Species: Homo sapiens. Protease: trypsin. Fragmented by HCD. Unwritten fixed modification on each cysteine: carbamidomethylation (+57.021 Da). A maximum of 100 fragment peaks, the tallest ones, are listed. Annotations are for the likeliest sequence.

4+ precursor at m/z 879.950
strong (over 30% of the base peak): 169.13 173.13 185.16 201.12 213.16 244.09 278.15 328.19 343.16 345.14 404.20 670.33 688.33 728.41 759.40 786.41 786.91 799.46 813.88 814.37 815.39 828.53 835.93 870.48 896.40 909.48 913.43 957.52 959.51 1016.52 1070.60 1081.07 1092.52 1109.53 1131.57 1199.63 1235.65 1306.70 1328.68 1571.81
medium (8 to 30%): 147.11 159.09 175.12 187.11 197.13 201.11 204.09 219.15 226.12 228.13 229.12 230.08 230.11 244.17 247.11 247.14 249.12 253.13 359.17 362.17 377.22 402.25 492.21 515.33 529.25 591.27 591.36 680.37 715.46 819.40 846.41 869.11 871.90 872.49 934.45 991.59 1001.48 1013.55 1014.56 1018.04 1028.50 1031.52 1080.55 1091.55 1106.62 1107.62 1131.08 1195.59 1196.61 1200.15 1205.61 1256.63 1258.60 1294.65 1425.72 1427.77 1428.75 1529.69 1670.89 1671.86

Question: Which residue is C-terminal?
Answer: It is lysine (K).

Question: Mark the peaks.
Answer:
147.11,y1
169.13,int PV-CO
173.13,int LS-CO
185.16,a2
187.11,int SV
197.13,int PV
201.12,int LS
213.16,b2
219.15,int VF-CO
228.13,int IN
229.12,int LD
230.08,int ND
230.11,int TQ
244.09,int NE
247.14,int VF
249.12,int FT
278.15,y2
328.19,b3
343.16,int DIN
345.14,int TQD
362.17,int DVF
377.22,y3
492.21,int FTQD
591.36,y5
670.33,b6
688.33,int PVFTQD
728.41,y6
786.41,y15^2+
786.91,y15^2+ M+1
799.46,y7
835.93,y16^2+
870.48,y8
896.40,b8-NH3
909.48,y17^2+
913.43,b8
957.52,y9
1016.52,y19^2+
1070.60,y10
1080.55,y20^2+
1091.55,b10-H2O
1092.52,b10-NH3
1109.53,b10
1131.08,y21^2+
1195.59,y22-H2O^2+
1199.63,y11
1256.63,b11
1328.68,y12
1427.77,y13
1571.81,y15
1670.89,y16

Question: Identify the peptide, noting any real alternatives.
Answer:
#1 VLDINDNEPVFTQDVFVGSVEELSAAHTLVMK: 0.90

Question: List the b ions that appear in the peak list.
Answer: b2, b3, b6, b8, b10 and b11.

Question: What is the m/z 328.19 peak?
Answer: What appears at m/z 328.19 is b3, namely the first 3 residues (VLD), charge 1+.